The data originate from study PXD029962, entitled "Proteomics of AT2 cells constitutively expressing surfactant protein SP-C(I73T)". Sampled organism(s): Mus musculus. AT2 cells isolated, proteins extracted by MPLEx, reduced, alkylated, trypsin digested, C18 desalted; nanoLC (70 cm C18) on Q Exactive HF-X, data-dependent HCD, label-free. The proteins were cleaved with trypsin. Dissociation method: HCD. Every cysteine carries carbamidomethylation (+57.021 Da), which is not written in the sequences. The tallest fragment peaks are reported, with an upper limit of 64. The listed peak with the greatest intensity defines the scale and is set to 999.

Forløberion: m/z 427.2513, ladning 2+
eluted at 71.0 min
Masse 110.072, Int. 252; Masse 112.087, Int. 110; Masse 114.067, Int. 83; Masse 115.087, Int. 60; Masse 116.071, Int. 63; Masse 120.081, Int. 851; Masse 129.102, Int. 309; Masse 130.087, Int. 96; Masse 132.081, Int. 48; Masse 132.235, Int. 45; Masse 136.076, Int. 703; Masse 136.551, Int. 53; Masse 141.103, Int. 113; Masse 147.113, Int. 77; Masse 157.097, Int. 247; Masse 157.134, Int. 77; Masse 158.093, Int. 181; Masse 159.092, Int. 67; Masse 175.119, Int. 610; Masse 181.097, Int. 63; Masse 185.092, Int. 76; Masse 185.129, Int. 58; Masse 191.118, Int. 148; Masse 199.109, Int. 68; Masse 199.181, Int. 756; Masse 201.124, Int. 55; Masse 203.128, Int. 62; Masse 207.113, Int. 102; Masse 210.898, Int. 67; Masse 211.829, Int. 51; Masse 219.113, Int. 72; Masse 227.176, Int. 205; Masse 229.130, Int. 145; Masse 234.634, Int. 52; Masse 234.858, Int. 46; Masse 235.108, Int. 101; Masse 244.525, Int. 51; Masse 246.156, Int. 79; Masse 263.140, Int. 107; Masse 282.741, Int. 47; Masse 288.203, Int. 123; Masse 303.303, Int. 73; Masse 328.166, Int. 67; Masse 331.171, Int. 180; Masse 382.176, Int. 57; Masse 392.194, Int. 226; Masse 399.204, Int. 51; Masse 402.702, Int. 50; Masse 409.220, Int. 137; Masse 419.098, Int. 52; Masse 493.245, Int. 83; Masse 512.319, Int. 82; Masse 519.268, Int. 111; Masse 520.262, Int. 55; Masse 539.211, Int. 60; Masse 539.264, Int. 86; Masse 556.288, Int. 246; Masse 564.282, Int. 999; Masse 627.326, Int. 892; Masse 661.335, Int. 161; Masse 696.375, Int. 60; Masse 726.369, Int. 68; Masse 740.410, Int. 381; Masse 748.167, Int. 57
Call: ILAFYAR
Match confidence: secure, 99%
Could also be: none
Modifications: none
Calculated monoisotopic mass: 852.4858 Da
Precursor mass error: +2.7 ppm
Taxon: Mus musculus
Observed mass: 852.488 Da
Residues whose order the peaks leave open: none
What each peak is:
627.326: y5
120.081: immonium F
199.181: a2
136.076: immonium Y
175.119: y1
740.410: y6
556.288: y4
392.194: y3-NH3
227.176: b2
158.093: y1-NH3
191.118: int AF-CO
229.130: y2-NH3
409.220: y3
112.087: immonium R-NH3
207.113: int YA-CO
235.108: int YA
539.264: y4-NH3
246.156: y2
157.134: int LA-CO
219.113: int AF
185.129: int LA
382.176: int AFY